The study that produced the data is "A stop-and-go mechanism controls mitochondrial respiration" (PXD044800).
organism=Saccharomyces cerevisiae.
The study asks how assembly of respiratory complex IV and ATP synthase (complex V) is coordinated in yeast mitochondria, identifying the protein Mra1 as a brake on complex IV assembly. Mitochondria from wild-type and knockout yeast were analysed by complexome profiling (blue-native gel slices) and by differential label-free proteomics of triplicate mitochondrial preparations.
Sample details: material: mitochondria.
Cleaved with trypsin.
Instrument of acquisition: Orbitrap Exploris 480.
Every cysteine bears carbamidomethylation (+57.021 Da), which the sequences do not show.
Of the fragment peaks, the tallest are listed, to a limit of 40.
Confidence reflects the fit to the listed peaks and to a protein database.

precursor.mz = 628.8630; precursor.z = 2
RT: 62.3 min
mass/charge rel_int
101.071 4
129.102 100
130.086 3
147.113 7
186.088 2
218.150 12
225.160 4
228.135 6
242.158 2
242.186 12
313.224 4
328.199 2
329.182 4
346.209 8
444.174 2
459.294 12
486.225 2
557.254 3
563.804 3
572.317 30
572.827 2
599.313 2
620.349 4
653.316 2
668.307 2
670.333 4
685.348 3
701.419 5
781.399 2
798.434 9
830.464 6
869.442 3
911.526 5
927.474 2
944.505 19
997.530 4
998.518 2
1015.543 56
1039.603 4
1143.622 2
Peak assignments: 147.11 is y1, 218.15 is y2, 346.21 is y3, 459.29 is y4, 701.42 is y6, 830.46 is y7, 944.51 is y8, 1015.54 is y9, 572.32 is y10++, 242.19 is b2, 313.22 is b3, 685.35 is b6, 798.43 is b7, 911.53 is b8, 129.10 is y1-H2O, 130.09 is y1-NH3, 328.20 is y3-H2O, 329.18 is y3-NH3, 927.47 is y8-NH3, 997.53 is y9-H2O, 998.52 is y9-NH3, 563.80 is y10-NH3++, 225.16 is b2-NH3, 781.40 is b7-NH3, 620.35 is precursor-NH3++, 186.09 is int(AN), 444.17 is int(ANEE), 101.07 is Imm-Q
Call: LKANEELLQAK - very strong, 99%
Modified residues: none
Monoisotopic mass: 1255.7136 Da
Error: -1.7 ppm
Explained intensity: 90%
Cleavages seen: 10 of 10
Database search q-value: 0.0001
Protein match: MICOS complex subunit MIC60 (MIC60, P36112)
Position in protein: 254-264
Protein's organism: Saccharomyces cerevisiae
Order not shown by the fragments: none